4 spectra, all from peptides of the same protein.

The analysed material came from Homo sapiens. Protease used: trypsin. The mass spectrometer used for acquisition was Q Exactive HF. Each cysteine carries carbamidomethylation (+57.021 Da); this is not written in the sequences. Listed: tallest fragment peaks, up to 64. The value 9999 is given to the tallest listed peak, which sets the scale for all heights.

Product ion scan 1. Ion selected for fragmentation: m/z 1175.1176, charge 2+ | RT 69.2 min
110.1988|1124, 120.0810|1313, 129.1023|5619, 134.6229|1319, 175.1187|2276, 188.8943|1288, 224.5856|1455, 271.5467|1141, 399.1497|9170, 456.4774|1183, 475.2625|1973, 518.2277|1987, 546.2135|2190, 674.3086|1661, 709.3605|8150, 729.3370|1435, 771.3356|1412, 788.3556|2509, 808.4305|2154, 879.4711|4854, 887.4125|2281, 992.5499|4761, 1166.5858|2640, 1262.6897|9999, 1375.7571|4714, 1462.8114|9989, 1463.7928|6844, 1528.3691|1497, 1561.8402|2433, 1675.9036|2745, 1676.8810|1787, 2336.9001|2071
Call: (-17.03)-QTEGFKNVSLGNVLAVAYATQR
Chance of being right: 99%
Fragment annotation:
| m/z | ion |
|---|---|
| 175.1187 | y1 |
| 475.2625 | y4 |
| 709.3605 | y6 |
| 808.4305 | y7 |
| 879.4711 | y8 |
| 992.5499 | y9 |
| 1262.6897 | y12 |
| 1375.7571 | y13 |
| 1462.8114 | y14 |
| 1561.8402 | y15 |
| 1675.9036 | y16 |
| 399.1497 | b4 |
| 546.2135 | b5 |
| 674.3086 | b6 |
| 788.3556 | b7 |
| 887.4125 | b8 |
| 771.3356 | b7-NH3 |
| 1166.5858 | p-NH3^2+ |
| 120.0810 | immonium F |

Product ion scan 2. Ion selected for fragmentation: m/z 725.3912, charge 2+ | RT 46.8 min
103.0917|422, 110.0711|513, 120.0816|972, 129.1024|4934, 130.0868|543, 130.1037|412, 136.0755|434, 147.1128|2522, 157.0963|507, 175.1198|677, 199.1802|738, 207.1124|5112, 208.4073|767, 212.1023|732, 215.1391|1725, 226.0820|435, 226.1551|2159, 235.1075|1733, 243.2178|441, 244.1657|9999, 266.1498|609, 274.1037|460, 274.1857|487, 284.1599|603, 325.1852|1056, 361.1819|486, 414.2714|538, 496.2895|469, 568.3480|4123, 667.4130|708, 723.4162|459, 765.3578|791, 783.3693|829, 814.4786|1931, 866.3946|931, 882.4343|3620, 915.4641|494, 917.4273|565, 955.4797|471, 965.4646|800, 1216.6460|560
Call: SFGDTKFVPNLPK
Chance of being right: 99%
Fragment annotation:
| m/z | ion |
|---|---|
| 147.1128 | y1 |
| 244.1657 | y2 |
| 568.3480 | y5 |
| 667.4130 | y6 |
| 814.4786 | y7 |
| 235.1075 | b2 |
| 783.3693 | b7 |
| 882.4343 | b8 |
| 129.1024 | y1-H2O |
| 130.0868 | y1-NH3 |
| 226.1551 | y2-H2O |
| 765.3578 | b7-H2O |
| 207.1124 | a2 |
| 212.1023 | PN internal |
| 274.1037 | GDT internal |
| 325.1852 | PNL internal |
| 120.0816 | immonium F |

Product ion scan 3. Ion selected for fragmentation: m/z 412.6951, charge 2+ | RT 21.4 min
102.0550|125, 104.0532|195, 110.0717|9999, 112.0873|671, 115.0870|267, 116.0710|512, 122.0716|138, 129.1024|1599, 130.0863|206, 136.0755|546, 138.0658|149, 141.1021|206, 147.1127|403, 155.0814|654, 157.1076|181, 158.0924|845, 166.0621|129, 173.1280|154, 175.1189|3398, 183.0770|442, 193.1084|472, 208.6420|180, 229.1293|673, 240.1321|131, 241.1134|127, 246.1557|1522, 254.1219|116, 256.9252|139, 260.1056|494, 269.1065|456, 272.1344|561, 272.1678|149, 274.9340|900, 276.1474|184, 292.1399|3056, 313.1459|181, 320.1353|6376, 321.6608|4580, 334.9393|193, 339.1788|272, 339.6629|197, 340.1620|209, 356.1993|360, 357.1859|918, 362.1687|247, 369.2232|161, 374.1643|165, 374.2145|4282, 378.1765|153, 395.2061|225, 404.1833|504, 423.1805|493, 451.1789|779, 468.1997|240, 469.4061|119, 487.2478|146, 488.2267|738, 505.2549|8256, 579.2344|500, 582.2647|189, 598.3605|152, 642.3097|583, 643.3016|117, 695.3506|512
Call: (-17.03)-QAHMQAR
Chance of being right: 99%
Fragment annotation:
| m/z | ion |
|---|---|
| 175.1189 | y1 |
| 246.1557 | y2 |
| 374.2145 | y3 |
| 505.2549 | y4 |
| 642.3097 | y5 |
| 321.6608 | y5^2+ |
| 183.0770 | b2 |
| 320.1353 | b3 |
| 451.1789 | b4 |
| 579.2344 | b5 |
| 157.1076 | y1-H2O |
| 158.0924 | y1-NH3 |
| 229.1293 | y2-NH3 |
| 487.2478 | y4-H2O |
| 488.2267 | y4-NH3 |
| 313.1459 | y5-NH3^2+ |
| 155.0814 | a2 |
| 292.1399 | a3 |
| 423.1805 | a4 |
| 404.1833 | p-NH3^2+ |
| 241.1134 | HM-CO internal |
| 260.1056 | MQ internal |
| 269.1065 | HM internal |
| 468.1997 | AHMQ internal |
| 104.0532 | immonium M |
| 110.0717 | immonium H |
| 112.0873 | immonium R-NH3 |

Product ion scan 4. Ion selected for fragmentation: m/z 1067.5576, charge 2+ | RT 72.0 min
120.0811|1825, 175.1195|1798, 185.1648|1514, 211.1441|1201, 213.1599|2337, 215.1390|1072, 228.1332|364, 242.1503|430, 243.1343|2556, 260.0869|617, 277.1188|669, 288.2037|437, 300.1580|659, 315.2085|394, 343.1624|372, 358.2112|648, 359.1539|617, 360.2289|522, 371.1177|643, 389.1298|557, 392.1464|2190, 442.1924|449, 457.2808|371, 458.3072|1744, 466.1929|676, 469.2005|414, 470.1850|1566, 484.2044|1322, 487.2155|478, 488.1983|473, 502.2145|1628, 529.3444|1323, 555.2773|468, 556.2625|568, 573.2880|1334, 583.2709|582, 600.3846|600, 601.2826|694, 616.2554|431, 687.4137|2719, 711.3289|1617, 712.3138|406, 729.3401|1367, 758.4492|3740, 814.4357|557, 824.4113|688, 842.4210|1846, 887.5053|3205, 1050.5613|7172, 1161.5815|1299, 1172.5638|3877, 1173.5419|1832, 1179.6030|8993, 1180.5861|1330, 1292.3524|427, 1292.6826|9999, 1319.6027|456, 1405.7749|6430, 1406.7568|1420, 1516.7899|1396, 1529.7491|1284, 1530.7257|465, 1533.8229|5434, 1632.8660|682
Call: LEGSDVQLLEYEASAAGLIR
Chance of being right: 99%
Fragment annotation:
| m/z | ion |
|---|---|
| 175.1195 | y1 |
| 288.2037 | y2 |
| 458.3072 | y4 |
| 529.3444 | y5 |
| 600.3846 | y6 |
| 687.4137 | y7 |
| 758.4492 | y8 |
| 887.5053 | y9 |
| 1050.5613 | y10 |
| 1179.6030 | y11 |
| 1292.6826 | y12 |
| 1405.7749 | y13 |
| 1533.8229 | y14 |
| 243.1343 | b2 |
| 300.1580 | b3 |
| 502.2145 | b5 |
| 601.2826 | b6 |
| 729.3401 | b7 |
| 842.4210 | b8 |
| 1161.5815 | y11-H2O |
| 1516.7899 | y14-NH3 |
| 484.2044 | b5-H2O |
| 583.2709 | b6-H2O |
| 711.3289 | b7-H2O |
| 712.3138 | b7-NH3 |
| 824.4113 | b8-H2O |
| 215.1390 | a2 |
| 573.2880 | a6 |
| 814.4357 | a8 |
| 228.1332 | VQ internal |
| 242.1503 | QL internal |
| 260.0869 | GSD internal |
| 343.1624 | DVQ internal |
| 359.1539 | GSDV internal |
| 389.1298 | EGSD internal |

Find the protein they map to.
Dipeptidyl peptidase 3 (DPP3, Q9NY33).

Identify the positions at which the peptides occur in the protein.
SFGDTKFVPNLPK (108-120), QTEGFKNVSLGNVLAVAYATQR (400-421), QAHMQAR (566-572), LEGSDVQLLEYEASAAGLIR (679-698).

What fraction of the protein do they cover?
They cover 62 of 737 residues (8%).